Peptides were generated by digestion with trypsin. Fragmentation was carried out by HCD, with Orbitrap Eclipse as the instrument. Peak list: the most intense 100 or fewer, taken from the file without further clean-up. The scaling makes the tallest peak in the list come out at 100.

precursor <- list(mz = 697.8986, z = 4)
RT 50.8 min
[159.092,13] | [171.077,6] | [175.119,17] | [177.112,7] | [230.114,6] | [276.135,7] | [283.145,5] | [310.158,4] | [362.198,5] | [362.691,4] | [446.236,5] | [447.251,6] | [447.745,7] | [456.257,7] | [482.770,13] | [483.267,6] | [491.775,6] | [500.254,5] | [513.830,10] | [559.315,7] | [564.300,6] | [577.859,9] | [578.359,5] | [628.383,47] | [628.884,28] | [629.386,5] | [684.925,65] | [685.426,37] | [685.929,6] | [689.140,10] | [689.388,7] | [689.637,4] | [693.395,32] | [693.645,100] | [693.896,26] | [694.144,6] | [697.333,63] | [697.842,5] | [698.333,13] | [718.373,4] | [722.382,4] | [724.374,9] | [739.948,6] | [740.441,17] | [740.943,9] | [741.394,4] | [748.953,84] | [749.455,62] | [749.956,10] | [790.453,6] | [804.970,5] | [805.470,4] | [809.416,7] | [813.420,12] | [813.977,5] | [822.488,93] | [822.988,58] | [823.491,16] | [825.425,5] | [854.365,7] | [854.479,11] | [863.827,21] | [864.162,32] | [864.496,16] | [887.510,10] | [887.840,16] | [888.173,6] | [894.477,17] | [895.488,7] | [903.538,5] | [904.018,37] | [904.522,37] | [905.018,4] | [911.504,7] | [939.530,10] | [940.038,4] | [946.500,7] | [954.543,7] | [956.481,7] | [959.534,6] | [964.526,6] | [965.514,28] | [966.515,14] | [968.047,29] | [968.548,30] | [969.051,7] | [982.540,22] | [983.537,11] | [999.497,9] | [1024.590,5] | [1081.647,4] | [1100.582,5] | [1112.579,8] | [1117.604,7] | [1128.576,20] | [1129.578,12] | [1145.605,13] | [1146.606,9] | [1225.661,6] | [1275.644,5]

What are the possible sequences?
QAGLRQSLGAYFQLTQAVRLGNLKR
Match confidence: very high
Other possibilities: nothing close

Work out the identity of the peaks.
| m/z | ion |
|---|---|
| 175.119 | y1+ |
| 513.830 | y9++ |
| 577.859 | y10++ |
| 628.383 | y11++ |
| 684.925 | y12++ |
| 748.953 | y13++ |
| 822.488 | y14++ |
| 904.018 | y15++ |
| 939.530 | y16++ |
| 968.047 | y17++ |
| 1024.590 | y18++ |
| 863.827 | y23+++ |
| 887.510 | y24+++ |
| 741.394 | b7+ |
| 854.479 | b8+ |
| 911.504 | b9+ |
| 456.257 | b9++ |
| 982.540 | b10+ |
| 491.775 | b10++ |
| 1145.605 | b11+ |
| 739.948 | y13-H2O++ |
| 740.441 | y13-NH3++ |
| 813.977 | y14-NH3++ |
| 959.534 | y17-NH3++ |
| 724.374 | b7-NH3+ |
| 362.198 | b7-H2O++ |
| 362.691 | b7-NH3++ |
| 894.477 | b9-NH3+ |
| 447.251 | b9-H2O++ |
| 447.745 | b9-NH3++ |
| 964.526 | b10-H2O+ |
| 965.514 | b10-NH3+ |
| 482.770 | b10-H2O++ |
| 1128.576 | b11-NH3+ |
| 564.300 | b11-H2O++ |
| 1275.644 | b12-NH3+ |
| 809.416 | b15-NH3++ |
| 954.543 | a10+ |
| 1117.604 | a11+ |
| 693.395 | prec-H2O++++ |
| 693.645 | prec-NH3++++ |
| 230.114 | int TQ |
| 276.135 | int FQ |
| 483.267 | b10-H2O++ isotope |
| 578.359 | y10++ isotope |
| 628.884 | y11++ isotope |
| 629.386 | y11++ 2nd isotope |
| 685.426 | y12++ isotope |
| 685.929 | y12++ 2nd isotope |
| 693.896 | prec-NH3++++ isotope |
| 694.144 | prec-NH3++++ 2nd isotope |
| 740.943 | y13-NH3++ isotope |
| 749.455 | y13++ isotope |
| 749.956 | y13++ 2nd isotope |
| 822.988 | y14++ isotope |
| 823.491 | y14++ 2nd isotope |
| 864.162 | y23+++ isotope |
| 864.496 | y23+++ 2nd isotope |
| 887.840 | y24+++ isotope |
| 888.173 | y24+++ 2nd isotope |
| 895.488 | b9-NH3+ isotope |
| 904.522 | y15++ isotope |
| 905.018 | y15++ 2nd isotope |
| 940.038 | y16++ isotope |
| 966.515 | b10-NH3+ isotope |
| 968.548 | y17++ isotope |
| 969.051 | y17++ 2nd isotope |
| 983.537 | b10+ isotope |
| 1129.578 | b11-NH3+ isotope |
| 1146.606 | b11+ isotope |

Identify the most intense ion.
m/z 693.645 is prec-NH3++++: the whole peptide after loss of ammonia.

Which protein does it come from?
Probable 26S proteasome non-ATPase regulatory subunit 3 (Rpn3, P25161), residues 311 to 335.

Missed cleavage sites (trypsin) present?
3 (after R5, R19 and K24).